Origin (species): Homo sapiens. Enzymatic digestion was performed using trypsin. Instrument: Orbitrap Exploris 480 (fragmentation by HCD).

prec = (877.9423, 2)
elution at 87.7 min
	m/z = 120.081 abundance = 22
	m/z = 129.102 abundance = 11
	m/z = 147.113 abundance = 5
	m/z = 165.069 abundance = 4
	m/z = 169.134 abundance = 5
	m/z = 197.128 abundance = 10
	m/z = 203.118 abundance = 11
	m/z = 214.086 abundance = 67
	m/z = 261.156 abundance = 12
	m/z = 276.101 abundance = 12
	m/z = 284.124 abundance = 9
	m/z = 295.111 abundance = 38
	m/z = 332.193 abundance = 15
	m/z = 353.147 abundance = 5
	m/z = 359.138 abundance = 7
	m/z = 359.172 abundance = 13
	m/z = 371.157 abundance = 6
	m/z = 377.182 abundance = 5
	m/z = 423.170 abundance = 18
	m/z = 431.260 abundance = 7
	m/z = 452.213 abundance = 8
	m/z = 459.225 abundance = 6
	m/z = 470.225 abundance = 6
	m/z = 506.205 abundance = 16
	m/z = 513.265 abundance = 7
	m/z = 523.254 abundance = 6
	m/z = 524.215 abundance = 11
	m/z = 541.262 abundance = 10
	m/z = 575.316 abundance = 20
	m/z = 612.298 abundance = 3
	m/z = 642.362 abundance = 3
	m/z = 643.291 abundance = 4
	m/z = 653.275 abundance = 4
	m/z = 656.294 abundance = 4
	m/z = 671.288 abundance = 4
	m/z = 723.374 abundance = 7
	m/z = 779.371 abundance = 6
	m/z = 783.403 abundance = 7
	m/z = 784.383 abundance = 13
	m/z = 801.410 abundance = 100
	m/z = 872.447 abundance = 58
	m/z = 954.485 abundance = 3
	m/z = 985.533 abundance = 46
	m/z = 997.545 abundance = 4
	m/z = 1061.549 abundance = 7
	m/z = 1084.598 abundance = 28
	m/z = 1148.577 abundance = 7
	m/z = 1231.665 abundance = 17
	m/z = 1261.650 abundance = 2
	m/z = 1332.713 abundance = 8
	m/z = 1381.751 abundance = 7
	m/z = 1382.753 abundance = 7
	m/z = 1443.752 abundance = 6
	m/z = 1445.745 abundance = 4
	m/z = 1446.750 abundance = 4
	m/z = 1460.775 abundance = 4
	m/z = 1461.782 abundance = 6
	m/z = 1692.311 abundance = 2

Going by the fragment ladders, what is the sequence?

A precursor at m/z 877.9423 with charge 2+ means a neutral mass of 1753.870 Da.

y series, read from the C-terminus, beginning at water plus a proton (19.018):
y1 147.113: +128.095 = K
y2 261.156: +114.043 = N
y3 332.193: +71.037 = A
y4 431.260: +99.067 = V
y6 575.316: +144.056 = possibly G + S (order not shown)
y8 801.410: +226.094 = possibly E + P (order not shown)
y9 872.447: +71.037 = A
y10 985.533: +113.086 = L/I
y11 1084.598: +99.065 = V
y12 1231.665: +147.067 = F
y13 1332.713: +101.048 = T
y14 1460.775: +128.062 = Q
From the end of the y ladder to the whole peptide (MH+): 294.10 = possibly F + M(+15.99), or M + Y (order not shown)

From a start of one proton (1.007), the b ions read from the N-terminal end:
b2 295.111: +294.104 = possibly F + M(+15.99), or M + Y (order not shown)
b3 423.170: +128.059 = Q
b4 524.215: +101.045 = T
b5 671.288: +147.073 = F

These singly charged ions give only part of the sequence: [294.104]QTFVLA[226.094][144.056]VANK. I and L are not distinguished.

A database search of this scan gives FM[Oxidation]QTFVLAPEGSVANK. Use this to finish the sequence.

Gap 294.104 -> FM[Oxidation] (294.104)
Gap 226.094 -> PE (226.095)
Gap 144.056 -> GS (144.053)
The peptide's calculated mass is 1753.871 Da.

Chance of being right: 0.99
What each peak is:
120.08 → immonium F
129.10 → y1-H2O
147.11 → y1
261.16 → y2
276.10 → M[Oxidation]Q internal
284.12 → PEG internal
295.11 → b2
332.19 → y3
359.17 → b3-CH4SO
371.16 → PEGS internal
377.18 → QTF internal
423.17 → b3
431.26 → y4
470.23 → PEGSV internal
506.21 → b4-H2O
524.22 → b4
541.26 → PEGSVA internal
575.32 → y6
643.29 → a5
653.28 → b5-H2O
671.29 → b5
783.40 → y8-H2O
784.38 → y8-NH3
801.41 → y8
872.45 → y9
985.53 → y10
1084.60 → y11
1231.67 → y12
1332.71 → y13
1443.75 → y14-NH3
1460.78 → y14
1461.78 → y14 13C